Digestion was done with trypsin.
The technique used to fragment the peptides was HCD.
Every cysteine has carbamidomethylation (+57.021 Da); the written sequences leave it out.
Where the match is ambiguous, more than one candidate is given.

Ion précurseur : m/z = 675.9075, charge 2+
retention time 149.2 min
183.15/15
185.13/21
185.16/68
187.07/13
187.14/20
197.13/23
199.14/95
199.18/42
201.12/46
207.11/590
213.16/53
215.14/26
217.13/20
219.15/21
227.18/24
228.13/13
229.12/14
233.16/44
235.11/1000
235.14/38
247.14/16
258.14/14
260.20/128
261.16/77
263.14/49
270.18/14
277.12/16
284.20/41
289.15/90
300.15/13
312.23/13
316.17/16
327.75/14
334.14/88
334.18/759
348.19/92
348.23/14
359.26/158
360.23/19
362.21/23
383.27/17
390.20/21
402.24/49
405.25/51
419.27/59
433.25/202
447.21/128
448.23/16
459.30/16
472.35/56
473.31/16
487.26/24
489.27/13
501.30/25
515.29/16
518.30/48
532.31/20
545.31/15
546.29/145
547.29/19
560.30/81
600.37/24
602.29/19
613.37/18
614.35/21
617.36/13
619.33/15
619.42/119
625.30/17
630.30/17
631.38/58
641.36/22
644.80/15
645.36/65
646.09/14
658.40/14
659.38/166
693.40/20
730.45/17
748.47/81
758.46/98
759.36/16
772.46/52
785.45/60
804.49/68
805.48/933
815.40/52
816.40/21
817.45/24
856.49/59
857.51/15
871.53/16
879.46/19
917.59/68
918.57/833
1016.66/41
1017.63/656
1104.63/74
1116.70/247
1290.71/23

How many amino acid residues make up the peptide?
Length: 12 residues.

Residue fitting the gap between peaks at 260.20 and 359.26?
The difference is 99.06, which corresponds to valine (V), residue mass 99.07.

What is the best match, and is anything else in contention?
AYVVLGQ[Deamidated]FLVLK
Match confidence: near certain

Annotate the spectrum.
260.20,y2
359.26,y3
472.35,y4
619.42,y5
805.48,y7
918.57,y8
1017.63,y9
1116.70,y10
235.11,b2
334.18,b3
433.25,b4
879.46,b8
316.17,b3-H2O
207.11,a2
405.25,a4
185.16,internal VL-CO
187.07,internal GQ[Deamidated]
199.14,internal VV
213.16,internal VL
233.16,internal FL-CO
235.14,internal YV-CO
261.16,internal FL
263.14,internal YV
270.18,internal VLG
277.12,internal Q[Deamidated]F
300.15,internal LGQ[Deamidated]
312.23,internal VVL
334.14,internal GQ[Deamidated]F
360.23,internal FLV
362.21,internal YVV
390.20,internal Q[Deamidated]FL
473.31,internal FLVL
489.27,internal Q[Deamidated]FLV

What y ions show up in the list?
y2, y3, y4, y5, y7, y8, y9 and y10.

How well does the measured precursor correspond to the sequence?
The error is +3.4 ppm relative to the theoretical m/z of 675.9052.

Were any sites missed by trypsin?
None present.

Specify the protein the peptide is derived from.
Barrier-to-autointegration factor (BANF1, O75531), residues 42 to 53.